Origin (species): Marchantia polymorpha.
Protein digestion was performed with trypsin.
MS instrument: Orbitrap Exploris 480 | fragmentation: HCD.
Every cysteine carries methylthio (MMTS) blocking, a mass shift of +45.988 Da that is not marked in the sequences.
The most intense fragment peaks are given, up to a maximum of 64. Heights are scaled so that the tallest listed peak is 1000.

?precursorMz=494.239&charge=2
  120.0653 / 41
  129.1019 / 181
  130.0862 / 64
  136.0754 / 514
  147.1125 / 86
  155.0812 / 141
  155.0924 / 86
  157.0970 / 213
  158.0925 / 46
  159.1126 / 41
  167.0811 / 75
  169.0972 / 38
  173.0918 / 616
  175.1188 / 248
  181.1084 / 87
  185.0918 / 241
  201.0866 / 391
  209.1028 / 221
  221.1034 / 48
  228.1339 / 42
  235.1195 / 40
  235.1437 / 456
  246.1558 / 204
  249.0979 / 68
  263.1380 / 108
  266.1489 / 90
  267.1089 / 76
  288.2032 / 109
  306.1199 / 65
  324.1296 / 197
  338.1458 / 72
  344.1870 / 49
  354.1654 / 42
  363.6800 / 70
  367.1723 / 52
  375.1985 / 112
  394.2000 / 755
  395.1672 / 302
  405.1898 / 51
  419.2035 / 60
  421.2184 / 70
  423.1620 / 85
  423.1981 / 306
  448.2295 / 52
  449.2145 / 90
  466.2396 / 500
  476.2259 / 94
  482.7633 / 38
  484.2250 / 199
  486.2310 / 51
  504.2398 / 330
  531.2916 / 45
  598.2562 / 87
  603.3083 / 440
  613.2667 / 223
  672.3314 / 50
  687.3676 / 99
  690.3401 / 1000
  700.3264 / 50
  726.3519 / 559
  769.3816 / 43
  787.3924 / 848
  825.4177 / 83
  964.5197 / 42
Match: AEPSVEEAR - near certain
Modifications: none
Monoisotopic mass: 986.4669 Da
Bond coverage: 7 of 8
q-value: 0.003
Precursor neutral mass: 986.463 Da
Fragment annotation:
157.0970  internal PS-28
158.0925  y1-17
167.0811  internal PS-18
173.0918  a2
175.1188  y1
185.0918  internal PS
201.0866  b2
246.1558  y2
375.1985  y3
394.2000  y7^2
486.2310  y4-18
504.2398  y4
603.3083  y5
672.3314  y6-18
690.3401  y6
769.3816  y7-18
787.3924  y7